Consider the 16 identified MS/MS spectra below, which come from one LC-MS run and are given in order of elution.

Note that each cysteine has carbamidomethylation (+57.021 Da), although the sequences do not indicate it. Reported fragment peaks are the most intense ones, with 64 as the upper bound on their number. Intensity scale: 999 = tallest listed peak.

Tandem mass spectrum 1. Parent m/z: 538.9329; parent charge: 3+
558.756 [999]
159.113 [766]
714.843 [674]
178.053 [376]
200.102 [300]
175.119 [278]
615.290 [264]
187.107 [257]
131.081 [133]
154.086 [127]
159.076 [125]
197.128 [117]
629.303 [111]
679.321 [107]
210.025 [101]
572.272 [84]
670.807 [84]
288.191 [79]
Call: SVAQLPQGSDERGDR (0.90)
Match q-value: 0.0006 | Source protein: Fused NTPase and glycosyl transferase (RAM_22060, A0A9R0NYF2)
Peak labels: {"a2": 159.113, "y1": 175.119, "b2": 187.107, "int AQ": 200.102, "y10^2": 558.756, "y11^2": 615.290, "y12-NH3^2": 670.807, "y12^2": 679.321, "y13^2": 714.843}

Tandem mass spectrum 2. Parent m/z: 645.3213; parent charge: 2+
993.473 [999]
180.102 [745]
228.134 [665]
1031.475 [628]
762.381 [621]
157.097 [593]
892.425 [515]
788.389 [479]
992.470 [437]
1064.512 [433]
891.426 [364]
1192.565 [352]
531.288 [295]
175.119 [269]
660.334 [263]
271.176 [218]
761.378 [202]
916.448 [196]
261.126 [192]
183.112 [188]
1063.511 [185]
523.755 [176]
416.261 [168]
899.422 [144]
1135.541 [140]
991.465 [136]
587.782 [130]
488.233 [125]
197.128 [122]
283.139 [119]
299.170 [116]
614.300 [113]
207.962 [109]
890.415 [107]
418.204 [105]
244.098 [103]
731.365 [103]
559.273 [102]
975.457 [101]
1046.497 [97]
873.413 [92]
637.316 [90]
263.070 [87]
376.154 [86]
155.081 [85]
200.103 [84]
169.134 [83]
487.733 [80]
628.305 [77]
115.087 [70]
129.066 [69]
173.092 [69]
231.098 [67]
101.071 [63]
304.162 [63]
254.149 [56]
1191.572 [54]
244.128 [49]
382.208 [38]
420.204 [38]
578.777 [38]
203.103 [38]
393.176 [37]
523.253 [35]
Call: VGAATETELNER (0.99)
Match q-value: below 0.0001 | Source protein: Chaperonin GroEL (groEL, A0A9R0U687)
Peak labels: {"b2": 157.097, "y1": 175.119, "int GAA": 200.103, "b3": 228.134, "int AAT": 244.128, "a4": 271.176, "b4": 299.170, "y2": 304.162, "b5-H2O": 382.208, "y3": 418.204, "y4": 531.288, "y5": 660.334, "y6": 761.378, "y7": 890.415, "y8": 991.465}

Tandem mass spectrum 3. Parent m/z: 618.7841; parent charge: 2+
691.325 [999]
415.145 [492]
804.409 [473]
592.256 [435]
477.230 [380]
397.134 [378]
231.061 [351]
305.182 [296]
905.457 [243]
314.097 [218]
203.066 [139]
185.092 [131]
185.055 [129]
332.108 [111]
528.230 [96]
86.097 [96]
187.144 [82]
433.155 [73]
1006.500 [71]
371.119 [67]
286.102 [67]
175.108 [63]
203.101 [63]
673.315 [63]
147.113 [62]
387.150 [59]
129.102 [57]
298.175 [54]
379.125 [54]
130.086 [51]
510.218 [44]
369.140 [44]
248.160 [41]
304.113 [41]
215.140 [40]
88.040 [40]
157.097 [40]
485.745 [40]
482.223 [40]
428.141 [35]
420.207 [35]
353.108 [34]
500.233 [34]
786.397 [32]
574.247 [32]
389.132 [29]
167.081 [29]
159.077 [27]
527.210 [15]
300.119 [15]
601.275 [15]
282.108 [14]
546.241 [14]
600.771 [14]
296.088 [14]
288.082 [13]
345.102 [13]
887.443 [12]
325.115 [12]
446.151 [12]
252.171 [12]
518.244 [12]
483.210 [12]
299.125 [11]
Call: DDTTIVDGDGTK (0.99)
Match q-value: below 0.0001 | Source protein: Chaperonin GroEL (groEL, A0A9R0U687)
Peak labels: {"Imm-L/I": 86.097, "a1": 88.040, "y1-H2O": 129.102, "y1-NH3": 130.086, "y1": 147.113, "int GT": 159.077, "int TT-CO": 175.108, "int TT-H2O": 185.092, "int TI-CO": 187.144, "a2": 203.066, "int TT": 203.101, "int TI": 215.140, "b2": 231.061, "y2": 248.160, "int DGD": 288.082, "a3": 304.113, "y3": 305.182, "b3-H2O": 314.097, "b3": 332.108, "int DGDG": 345.102, "int VDGD": 387.150, "b4-H2O": 415.145, "y4": 420.207, "b4": 433.155, "y5": 477.230, "a5": 518.244, "b5-H2O": 528.230, "b5": 546.241, "y6-H2O": 574.247, "y6": 592.256, "y7-H2O": 673.315, "y7": 691.325, "y8-H2O": 786.397, "y8": 804.409, "y9-H2O": 887.443, "y9": 905.457, "y10": 1006.500}

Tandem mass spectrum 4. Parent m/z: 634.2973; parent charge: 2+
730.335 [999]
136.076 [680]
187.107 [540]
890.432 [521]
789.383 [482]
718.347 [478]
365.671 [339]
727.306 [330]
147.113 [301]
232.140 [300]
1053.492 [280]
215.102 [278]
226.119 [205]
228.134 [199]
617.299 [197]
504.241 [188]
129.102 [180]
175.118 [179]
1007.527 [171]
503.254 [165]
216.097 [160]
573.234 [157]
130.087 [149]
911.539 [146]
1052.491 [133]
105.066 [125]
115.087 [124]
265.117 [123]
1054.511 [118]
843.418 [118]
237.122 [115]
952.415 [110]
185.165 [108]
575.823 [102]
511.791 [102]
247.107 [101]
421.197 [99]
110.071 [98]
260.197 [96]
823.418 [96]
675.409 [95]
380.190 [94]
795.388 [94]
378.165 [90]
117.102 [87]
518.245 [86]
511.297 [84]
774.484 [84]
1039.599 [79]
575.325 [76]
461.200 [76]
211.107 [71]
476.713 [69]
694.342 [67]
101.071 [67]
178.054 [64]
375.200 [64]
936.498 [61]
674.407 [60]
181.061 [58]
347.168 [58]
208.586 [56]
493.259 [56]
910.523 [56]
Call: DVYTATNGVDGR (0.99)
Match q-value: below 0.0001 | Source protein: Transaldolase (tal, A0A9R0NVB3)
Peak labels: {"Imm-Y": 136.076, "y1": 175.118, "a2": 187.107, "b2": 215.102, "y2": 232.140, "y3": 347.168, "b3": 378.165, "b4-H2O": 461.200, "y5": 503.254, "y10-H2O^2": 518.245, "y6": 617.299, "y7": 718.347, "y8": 789.383, "y9": 890.432, "y10": 1053.492}

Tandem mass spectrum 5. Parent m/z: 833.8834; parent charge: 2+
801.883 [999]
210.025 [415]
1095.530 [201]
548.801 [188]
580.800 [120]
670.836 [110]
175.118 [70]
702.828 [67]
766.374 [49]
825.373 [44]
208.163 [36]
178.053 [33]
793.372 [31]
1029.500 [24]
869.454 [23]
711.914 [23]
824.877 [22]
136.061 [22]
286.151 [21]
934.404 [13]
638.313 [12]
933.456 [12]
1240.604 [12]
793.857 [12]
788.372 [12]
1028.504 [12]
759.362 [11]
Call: FDEDARGM[Oxidation]NQALQR (0.90)
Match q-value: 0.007 | Source protein: ESAT-6-like protein (RAM_03685, A0A9R0NRD1)
Peak labels: {"y1": 175.118, "y2-NH3": 286.151, "y10-CH4SO^2": 548.801, "y10^2": 580.800, "y11^2": 638.313, "y12-CH4SO^2": 670.836, "y12^2": 702.828, "precursor-CH4SO^2": 801.883, "precursor-H2O^2": 824.877, "precursor-NH3^2": 825.373, "y8-CH4SO": 869.454, "y8": 933.456}

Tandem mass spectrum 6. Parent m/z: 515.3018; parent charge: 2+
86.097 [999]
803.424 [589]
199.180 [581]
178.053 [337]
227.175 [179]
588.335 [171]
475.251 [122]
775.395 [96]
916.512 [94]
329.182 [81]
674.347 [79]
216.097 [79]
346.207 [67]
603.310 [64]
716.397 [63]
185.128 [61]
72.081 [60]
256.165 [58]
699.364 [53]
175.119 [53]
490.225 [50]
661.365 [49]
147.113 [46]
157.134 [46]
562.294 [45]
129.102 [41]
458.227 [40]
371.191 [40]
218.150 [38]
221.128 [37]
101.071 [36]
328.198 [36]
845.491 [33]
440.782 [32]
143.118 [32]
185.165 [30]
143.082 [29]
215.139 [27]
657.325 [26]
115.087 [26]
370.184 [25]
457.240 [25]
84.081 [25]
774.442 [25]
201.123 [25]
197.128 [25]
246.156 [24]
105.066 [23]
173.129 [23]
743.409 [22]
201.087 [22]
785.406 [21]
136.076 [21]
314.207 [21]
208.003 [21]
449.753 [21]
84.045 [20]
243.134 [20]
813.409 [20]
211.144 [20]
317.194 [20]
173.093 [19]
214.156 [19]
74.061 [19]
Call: LLSQLEQAK (0.99)
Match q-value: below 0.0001 | Source protein: Phage shock protein A (RAM_32210, A0A9R0P280)
Peak labels: {"Imm-E-H2O": 84.045, "Imm-K-NH3": 84.081, "Imm-L/I": 86.097, "Imm-Q": 101.071, "y1-H2O": 129.102, "y1": 147.113, "a2": 199.180, "y2-NH3": 201.123, "int LE-CO": 215.139, "int SQ": 216.097, "y2": 218.150, "b2": 227.175, "int LE": 243.134, "b3": 314.207, "y3-H2O": 328.198, "y3-NH3": 329.182, "y3": 346.207, "int QLE": 371.191, "y8-H2O^2": 449.753, "y4-H2O": 457.240, "y4-NH3": 458.227, "y4": 475.251, "y5": 588.335, "y6-NH3": 699.364, "y6": 716.397, "y7": 803.424, "y8": 916.512}
Looks chimeric with: AALTAIAEDR, charge 2, m/z 515.78; its peaks: b2 143.082, y1 175.119, b3 256.165, y4 490.225, y5 603.310, y6 674.347, y7 775.395

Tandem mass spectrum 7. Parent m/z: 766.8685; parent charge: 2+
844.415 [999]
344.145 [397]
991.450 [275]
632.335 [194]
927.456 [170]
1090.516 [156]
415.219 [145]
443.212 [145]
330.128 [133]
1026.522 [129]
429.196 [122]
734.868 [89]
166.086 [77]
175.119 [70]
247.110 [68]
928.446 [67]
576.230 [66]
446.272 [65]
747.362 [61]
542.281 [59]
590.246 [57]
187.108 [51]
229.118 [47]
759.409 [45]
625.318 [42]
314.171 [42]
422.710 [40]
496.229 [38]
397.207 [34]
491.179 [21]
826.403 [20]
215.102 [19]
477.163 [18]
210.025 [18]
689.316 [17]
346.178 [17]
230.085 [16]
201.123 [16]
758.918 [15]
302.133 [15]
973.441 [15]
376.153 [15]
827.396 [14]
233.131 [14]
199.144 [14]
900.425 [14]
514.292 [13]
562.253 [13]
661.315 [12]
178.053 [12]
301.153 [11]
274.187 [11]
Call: IDDVVM[Oxidation]PDGETAVR (0.99)
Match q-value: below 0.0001 | Source protein: ADP-ribose pyrophosphatase (RAM_30835, A0A9R0P1N6)
Peak labels: {"y1": 175.119, "int DV-CO": 187.108, "int VV": 199.144, "a2": 201.123, "int DV": 215.102, "b2": 229.118, "int VM[Oxidation]": 247.110, "y2": 274.187, "int ETA": 302.133, "int DVV": 314.171, "int DDV": 330.128, "b3": 344.145, "int VVM[Oxidation]": 346.178, "a4": 415.219, "y8^2": 422.710, "int DDVV": 429.196, "b4": 443.212, "y4": 446.272, "y9^2": 496.229, "b5": 542.281, "b6-CH4SO": 625.318, "y6": 632.335, "b6": 689.316, "precursor-CH4SO^2": 734.868, "y7": 747.362, "y8-H2O": 826.403, "y8-NH3": 827.396, "y8": 844.415, "y9-CH4SO": 927.456, "y9-H2O": 973.441, "y9": 991.450, "y10-CH4SO": 1026.522, "y10": 1090.516}

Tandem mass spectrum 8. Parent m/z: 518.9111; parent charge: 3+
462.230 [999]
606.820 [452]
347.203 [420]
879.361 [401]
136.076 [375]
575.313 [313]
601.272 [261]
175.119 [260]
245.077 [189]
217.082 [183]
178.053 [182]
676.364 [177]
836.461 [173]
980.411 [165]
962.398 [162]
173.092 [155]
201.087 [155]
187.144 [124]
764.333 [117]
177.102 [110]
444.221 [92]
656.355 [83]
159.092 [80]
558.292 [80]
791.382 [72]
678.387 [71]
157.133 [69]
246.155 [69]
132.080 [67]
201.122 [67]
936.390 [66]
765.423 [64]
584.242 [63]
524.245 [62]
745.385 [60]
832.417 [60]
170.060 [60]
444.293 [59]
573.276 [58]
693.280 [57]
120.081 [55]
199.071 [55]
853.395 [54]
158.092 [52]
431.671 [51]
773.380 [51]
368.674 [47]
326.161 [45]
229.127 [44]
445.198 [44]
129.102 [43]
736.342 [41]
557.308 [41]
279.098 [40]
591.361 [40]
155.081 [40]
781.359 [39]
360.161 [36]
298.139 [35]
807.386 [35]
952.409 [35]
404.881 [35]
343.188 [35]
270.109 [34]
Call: WREEYDTLDTAR (0.99)
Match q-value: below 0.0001 | Source protein: Molybdenum ABC transporter ATPase (RAM_08190, A0A9R0NT07)
Peak labels: {"Imm-Y": 136.076, "int TA-H2O": 155.081, "y1-NH3": 158.092, "Imm-W": 159.092, "int TA": 173.092, "y1": 175.119, "int DT-H2O": 199.071, "int DT": 217.082, "y2-NH3": 229.127, "y2": 246.155, "int YD": 279.098, "b2-NH3": 326.161, "b2": 343.188, "y3": 347.203, "b6-NH3^2": 431.671, "y4-H2O": 444.221, "y4": 462.230, "y5-H2O": 557.308, "y5-NH3": 558.292, "a4": 573.276, "y5": 575.313, "b4-NH3": 584.242, "b4": 601.272, "y6": 676.364, "a5": 736.342, "b5": 764.333, "y7-H2O": 773.380, "y7": 791.382, "b6": 879.361, "a7": 952.409, "b7-H2O": 962.398, "b7": 980.411}
Looks chimeric with: AEASSFGVIR, charge 2, m/z 518.78; its peaks: b2 201.087, y4 444.293, y5 591.361, y6 678.387, y7 765.423, y8 836.461

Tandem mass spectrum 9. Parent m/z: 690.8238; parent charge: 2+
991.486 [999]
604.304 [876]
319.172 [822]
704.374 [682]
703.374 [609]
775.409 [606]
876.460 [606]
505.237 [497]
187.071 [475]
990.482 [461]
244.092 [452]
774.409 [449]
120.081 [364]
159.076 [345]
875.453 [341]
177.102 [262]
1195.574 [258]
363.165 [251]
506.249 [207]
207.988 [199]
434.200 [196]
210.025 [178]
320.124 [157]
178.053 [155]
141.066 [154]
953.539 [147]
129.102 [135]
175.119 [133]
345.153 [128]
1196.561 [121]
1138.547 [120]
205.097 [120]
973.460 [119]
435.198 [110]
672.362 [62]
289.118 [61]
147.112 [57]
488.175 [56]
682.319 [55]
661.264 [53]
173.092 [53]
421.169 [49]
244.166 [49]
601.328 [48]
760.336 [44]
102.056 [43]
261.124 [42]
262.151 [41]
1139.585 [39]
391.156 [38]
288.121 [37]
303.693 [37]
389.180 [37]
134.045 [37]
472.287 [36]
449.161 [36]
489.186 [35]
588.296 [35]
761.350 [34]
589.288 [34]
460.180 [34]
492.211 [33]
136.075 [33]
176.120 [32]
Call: GEGFDTAVVADGSR (0.99)
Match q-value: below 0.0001 | Source protein: DNA-binding response regulator MtrA (RAM_41070, A0A9R0P5H1)
Peak labels: {"Imm-E": 102.056, "Imm-F": 120.081, "a2": 159.076, "int TA": 173.092, "y1": 175.119, "y1 13C": 176.120, "int GF-CO": 177.102, "b2": 187.071, "int GF": 205.097, "b3": 244.092, "y2": 262.151, "int DTA": 288.121, "y3": 319.172, "int GFD": 320.124, "a4": 363.165, "b4": 391.156, "int GFDT": 421.169, "y4": 434.200, "b5-H2O": 488.175, "y5": 505.237, "y6": 604.304, "y7": 703.374, "y8": 774.409, "y9": 875.453, "y10-NH3": 973.460, "y10": 990.482}

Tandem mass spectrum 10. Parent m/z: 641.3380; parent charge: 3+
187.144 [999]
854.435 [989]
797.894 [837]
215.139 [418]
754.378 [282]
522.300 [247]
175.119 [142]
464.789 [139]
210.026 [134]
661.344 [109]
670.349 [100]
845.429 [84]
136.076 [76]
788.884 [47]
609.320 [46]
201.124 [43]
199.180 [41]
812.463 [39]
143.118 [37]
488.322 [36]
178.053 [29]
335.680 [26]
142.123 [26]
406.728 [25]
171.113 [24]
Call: TLLSGEYDDRNAVVTIR (0.99)
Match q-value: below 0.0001 | Source protein: Peptide chain release factor 2 (prfB, A0A9R0U6L9)
Peak labels: {"Imm-Y": 136.076, "int AV-CO": 143.118, "int AV": 171.113, "y1": 175.119, "a2": 187.144, "int LS": 201.124, "b2": 215.139, "y8^2": 464.789, "y4": 488.322, "y9^2": 522.300, "y11^2": 661.344, "y13^2": 754.378, "y14-H2O^2": 788.884, "y14^2": 797.894, "y15-H2O^2": 845.429, "y15^2": 854.435}

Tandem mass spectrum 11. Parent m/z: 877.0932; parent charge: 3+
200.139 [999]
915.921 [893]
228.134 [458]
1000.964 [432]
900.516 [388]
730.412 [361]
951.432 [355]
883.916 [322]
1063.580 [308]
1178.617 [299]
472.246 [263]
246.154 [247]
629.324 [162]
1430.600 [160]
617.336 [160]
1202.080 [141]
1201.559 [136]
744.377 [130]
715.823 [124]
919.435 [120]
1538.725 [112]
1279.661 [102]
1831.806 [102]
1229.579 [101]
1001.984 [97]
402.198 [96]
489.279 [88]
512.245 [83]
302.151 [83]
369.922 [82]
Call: NITSNVVAPGFVHTDM[Oxidation]TDELPEAR (0.90)
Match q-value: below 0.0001 | Source protein: 3-oxoacyl-[acyl-carrier-protein] reductase (RAM_25155, A0A9R0UA44)
Peak labels: {"a2": 200.139, "b2": 228.134, "y2": 246.154, "int TSNV": 402.198, "y4": 472.246, "b5-H2O": 512.245, "b6": 629.324, "y12^2": 715.823, "y16-CH4SO^2": 883.916, "y16^2": 915.921, "y17-CH4SO^2": 919.435, "y17^2": 951.432, "y18^2": 1000.964, "y22^2": 1201.559, "y12": 1430.600}
Looks chimeric with: NTDGSTDYGILQINSR, charge 2, m/z 877.42; its peaks: y5 617.336, y6 730.412, y8 900.516, y9 1063.580, y11 1279.661, y14 1538.725

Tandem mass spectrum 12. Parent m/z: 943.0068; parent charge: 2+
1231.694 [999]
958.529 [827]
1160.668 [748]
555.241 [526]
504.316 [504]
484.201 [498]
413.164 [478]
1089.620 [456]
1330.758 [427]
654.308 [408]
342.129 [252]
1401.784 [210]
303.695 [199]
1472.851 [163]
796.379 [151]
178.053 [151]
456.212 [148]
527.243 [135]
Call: APDEAAVAAGLEASKPFIK (0.90)
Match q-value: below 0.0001 | Source protein: Polyribonucleotide nucleotidyltransferase (pnp, A0A9R0UBP2)
Peak labels: {"int PDE": 342.129, "b4": 413.164, "b5": 484.201, "y4": 504.316, "a6": 527.243, "b6": 555.241, "b7": 654.308, "b9": 796.379, "y10": 1089.620, "y11": 1160.668, "y12": 1231.694, "y13": 1330.758, "y14": 1401.784, "y15": 1472.851}

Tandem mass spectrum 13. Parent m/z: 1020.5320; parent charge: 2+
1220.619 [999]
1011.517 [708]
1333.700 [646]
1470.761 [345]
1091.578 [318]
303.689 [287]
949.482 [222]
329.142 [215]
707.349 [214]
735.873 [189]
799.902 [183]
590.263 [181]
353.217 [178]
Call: EQALQHIEAAQFEVTLGR (0.90)
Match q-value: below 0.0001 | Source protein: 27-O-demethylrifamycin SV methyltransferase (RAM_03320, G0FUS0)
Peak labels: {"b3": 329.142, "b6": 707.349, "y13^2": 735.873, "y14^2": 799.902, "b8": 949.482, "precursor-H2O^2": 1011.517, "y10": 1091.578, "y11": 1220.619, "y12": 1333.700, "y13": 1470.761}

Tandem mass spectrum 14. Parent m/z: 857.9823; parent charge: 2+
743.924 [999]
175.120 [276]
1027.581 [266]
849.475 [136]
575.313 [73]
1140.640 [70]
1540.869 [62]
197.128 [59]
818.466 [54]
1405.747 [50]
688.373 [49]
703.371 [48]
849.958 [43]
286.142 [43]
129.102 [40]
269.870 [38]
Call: LDGFVRPLIEISAER (0.90)
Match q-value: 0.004 | Source protein: Fructose-bisphosphate aldolase (RAM_46720, A0A9R0P7S0)
Peak labels: {"y1": 175.120, "b3": 286.142, "y5": 575.313, "b6": 688.373, "y13^2": 743.924, "precursor-NH3^2": 849.475, "y9": 1027.581, "b10": 1140.640}

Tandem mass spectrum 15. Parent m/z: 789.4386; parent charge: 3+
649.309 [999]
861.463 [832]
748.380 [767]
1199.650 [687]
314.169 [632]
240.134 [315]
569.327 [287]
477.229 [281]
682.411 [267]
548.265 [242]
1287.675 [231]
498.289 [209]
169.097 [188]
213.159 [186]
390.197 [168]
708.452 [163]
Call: VDVLAALAQQASPAAVLVTASGEGK (0.90)
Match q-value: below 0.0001 | Source protein: Electron transfer flavoprotein alpha subunit (RAM_08405, A0A9R0NT91)
Peak labels: {"int PA": 169.097, "int VL": 213.159, "int PAA": 240.134, "b3": 314.169, "y4": 390.197, "y5": 477.229, "b5": 498.289, "y6": 548.265, "b6": 569.327, "y7": 649.309, "b7": 682.411, "y8": 748.380, "y9": 861.463, "y13": 1199.650}

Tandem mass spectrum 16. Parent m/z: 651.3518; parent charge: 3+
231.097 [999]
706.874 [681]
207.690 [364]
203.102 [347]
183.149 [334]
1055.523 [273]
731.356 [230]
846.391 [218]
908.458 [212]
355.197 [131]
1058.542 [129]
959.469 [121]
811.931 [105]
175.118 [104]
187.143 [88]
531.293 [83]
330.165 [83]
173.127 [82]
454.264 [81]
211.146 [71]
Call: TEVPIPEKVLDAEIENR (0.99)
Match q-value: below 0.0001 | Source protein: Trigger factor (tig, A0A9R0UC52)
Peak labels: {"y1": 175.118, "a2": 203.102, "b2": 231.097, "b3": 330.165, "int PEK": 355.197, "int PEKV": 454.264, "y4": 531.293, "y12^2": 706.874, "y6": 731.356, "y14^2": 811.931, "y7": 846.391, "y8": 959.469, "y9": 1058.542}

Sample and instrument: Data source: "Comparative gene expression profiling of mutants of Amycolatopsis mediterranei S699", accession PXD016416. The analysed material came from Amycolatopsis mediterranei S699. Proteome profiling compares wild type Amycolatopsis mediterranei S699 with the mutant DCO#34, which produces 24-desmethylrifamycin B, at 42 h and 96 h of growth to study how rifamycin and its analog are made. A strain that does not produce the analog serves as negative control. Conditions of this sample: material: cells. Cleavage enzyme: trypsin. Spectrometer: Q Exactive.